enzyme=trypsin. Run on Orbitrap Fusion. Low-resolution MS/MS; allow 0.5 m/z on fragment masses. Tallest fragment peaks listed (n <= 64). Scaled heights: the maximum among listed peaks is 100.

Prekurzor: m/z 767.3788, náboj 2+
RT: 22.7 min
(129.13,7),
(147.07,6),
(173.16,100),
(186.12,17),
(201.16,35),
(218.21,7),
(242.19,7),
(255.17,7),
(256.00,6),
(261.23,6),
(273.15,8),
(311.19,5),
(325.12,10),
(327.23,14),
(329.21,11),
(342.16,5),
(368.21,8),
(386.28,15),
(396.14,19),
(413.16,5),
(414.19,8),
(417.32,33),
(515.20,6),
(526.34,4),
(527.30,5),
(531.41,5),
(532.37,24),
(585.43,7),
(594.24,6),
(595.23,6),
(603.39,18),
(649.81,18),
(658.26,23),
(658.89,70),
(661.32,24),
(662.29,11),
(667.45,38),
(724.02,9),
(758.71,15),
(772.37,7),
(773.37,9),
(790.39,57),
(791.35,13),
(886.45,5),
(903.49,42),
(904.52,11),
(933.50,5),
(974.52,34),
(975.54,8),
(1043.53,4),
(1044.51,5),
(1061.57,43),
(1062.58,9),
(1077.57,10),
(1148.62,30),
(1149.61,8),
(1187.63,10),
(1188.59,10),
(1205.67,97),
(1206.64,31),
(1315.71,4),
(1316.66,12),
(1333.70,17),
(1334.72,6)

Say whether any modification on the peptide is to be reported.
No, there is none to report.

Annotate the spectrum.
y1 +K = 147.07; y2 +N = 261.23; y3 +R = 417.32; y4 +D = 532.37; y5 +E = 661.32; y6 +E = 790.39; y7 +I = 903.49; y8 +A = 974.52; y9 +S = 1061.57; y9(2+) = 531.41; y10 +S = 1148.62; y11 +G = 1205.67; y12 +Q = 1333.70; y12(2+) = 667.45; y13(2+) +L = 724.02; b2 +SL = 201.16; b3 +Q = 329.21; b4 +G = 386.28; y1-H2O = 129.13; y6-H2O = 772.37; y6-NH3 = 773.37; y7-NH3 = 886.45; y9-H2O = 1043.53; y9-NH3 = 1044.51; y11-H2O = 1187.63; y11-NH3 = 1188.59; y12-H2O = 1315.71; y12-NH3 = 1316.66; b3-H2O = 311.19; b4-H2O = 368.21; a2 = 173.16; y11(2+) or a7 = 603.39; parent-H2O(2+) = 758.71; y5+i = 662.29; y6+i = 791.35; y7+i = 904.52; y8+i = 975.54; y9+i = 1062.58; y10+i = 1149.61; y11+i = 1206.64; y12+i = 1334.72

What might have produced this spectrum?
  SLQGSSAIEEDRNK (very high, 99%)

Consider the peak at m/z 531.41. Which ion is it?
m/z 531.41 represents y9(2+), namely the last 9 residues (SAIEEDRNK), charge 2+.

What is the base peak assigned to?
At m/z 173.16 the ion is a2, which denotes the first 2 residues (SL), charge 1+, minus CO.

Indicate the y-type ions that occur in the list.
y1, y2, y3, y4, y5, y6, y7, y8, y9, y10, y11, y12 and y13.